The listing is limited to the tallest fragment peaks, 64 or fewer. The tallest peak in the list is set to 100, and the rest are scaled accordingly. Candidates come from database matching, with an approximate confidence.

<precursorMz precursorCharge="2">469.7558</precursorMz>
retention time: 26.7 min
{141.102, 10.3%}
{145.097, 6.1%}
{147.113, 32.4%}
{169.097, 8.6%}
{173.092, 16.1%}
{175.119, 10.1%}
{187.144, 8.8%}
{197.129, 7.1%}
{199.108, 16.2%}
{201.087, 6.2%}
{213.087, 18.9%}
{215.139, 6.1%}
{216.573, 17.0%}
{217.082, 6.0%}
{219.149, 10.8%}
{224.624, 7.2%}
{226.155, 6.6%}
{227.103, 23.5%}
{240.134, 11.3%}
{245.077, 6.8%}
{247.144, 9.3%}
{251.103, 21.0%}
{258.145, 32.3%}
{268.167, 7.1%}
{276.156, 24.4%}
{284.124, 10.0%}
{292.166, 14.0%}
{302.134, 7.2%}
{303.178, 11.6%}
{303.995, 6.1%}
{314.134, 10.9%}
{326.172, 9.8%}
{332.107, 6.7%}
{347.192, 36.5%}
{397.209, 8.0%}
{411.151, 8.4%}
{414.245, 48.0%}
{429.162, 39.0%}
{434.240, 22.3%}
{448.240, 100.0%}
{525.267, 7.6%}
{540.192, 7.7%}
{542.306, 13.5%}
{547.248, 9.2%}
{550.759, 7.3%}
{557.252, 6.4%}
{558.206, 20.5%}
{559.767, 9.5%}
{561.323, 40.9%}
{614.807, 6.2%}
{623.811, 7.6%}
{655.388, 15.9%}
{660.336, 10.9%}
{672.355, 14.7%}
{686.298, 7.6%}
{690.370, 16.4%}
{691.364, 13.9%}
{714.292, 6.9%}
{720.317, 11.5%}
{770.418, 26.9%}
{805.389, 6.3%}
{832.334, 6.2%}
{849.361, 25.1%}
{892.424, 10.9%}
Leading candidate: APDLQPAAR
Certainty: high
Monoisotopic mass: 937.4981 Da
Precursor error: -1.2 ppm
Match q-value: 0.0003
Protein match: Transmembrane protein 157 (FAM174A, G3MYS9)
Protein positions: 41-49
Taxon: Bos taurus
Specificity: one end was not made by the enzyme
Fragment annotation:
{141.102, 10.3%} [a2]
{145.097, 6.1%} [?]
{147.113, 32.4%} [?]
{169.097, 8.6%} [b2]
{173.092, 16.1%} [?]
{175.119, 10.1%} [y1]
{187.144, 8.8%} [?]
{197.129, 7.1%} [?]
{199.108, 16.2%} [?]
{201.087, 6.2%} [?]
{213.087, 18.9%} [?]
{215.139, 6.1%} [?]
{216.573, 17.0%} [?]
{217.082, 6.0%} [?]
{219.149, 10.8%} [?]
{224.624, 7.2%} [?]
{226.155, 6.6%} [?]
{227.103, 23.5%} [?]
{240.134, 11.3%} [?]
{245.077, 6.8%} [?]
{247.144, 9.3%} [?]
{251.103, 21.0%} [?]
{258.145, 32.3%} [?]
{268.167, 7.1%} [?]
{276.156, 24.4%} [?]
{284.124, 10.0%} [b3]
{292.166, 14.0%} [?]
{302.134, 7.2%} [?]
{303.178, 11.6%} [?]
{303.995, 6.1%} [?]
{314.134, 10.9%} [?]
{326.172, 9.8%} [?]
{332.107, 6.7%} [?]
{347.192, 36.5%} [?]
{397.209, 8.0%} [b4]
{411.151, 8.4%} [?]
{414.245, 48.0%} [y4]
{429.162, 39.0%} [?]
{434.240, 22.3%} [y8++]
{448.240, 100.0%} [?]
{525.267, 7.6%} [b5]
{540.192, 7.7%} [?]
{542.306, 13.5%} [y5]
{547.248, 9.2%} [?]
{550.759, 7.3%} [?]
{557.252, 6.4%} [?]
{558.206, 20.5%} [?]
{559.767, 9.5%} [?]
{561.323, 40.9%} [?]
{614.807, 6.2%} [?]
{623.811, 7.6%} [?]
{655.388, 15.9%} [y6]
{660.336, 10.9%} [?]
{672.355, 14.7%} [?]
{686.298, 7.6%} [?]
{690.370, 16.4%} [?]
{691.364, 13.9%} [?]
{714.292, 6.9%} [?]
{720.317, 11.5%} [?]
{770.418, 26.9%} [y7]
{805.389, 6.3%} [?]
{832.334, 6.2%} [?]
{849.361, 25.1%} [?]
{892.424, 10.9%} [?]

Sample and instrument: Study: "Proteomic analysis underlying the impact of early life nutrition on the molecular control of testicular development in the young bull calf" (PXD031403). The analysed material came from Bos taurus. Conditions of this sample: material: testes parenchyma. Digestion enzyme: trypsin. Mass spectrometer Q Exactive, fragmentation HCD.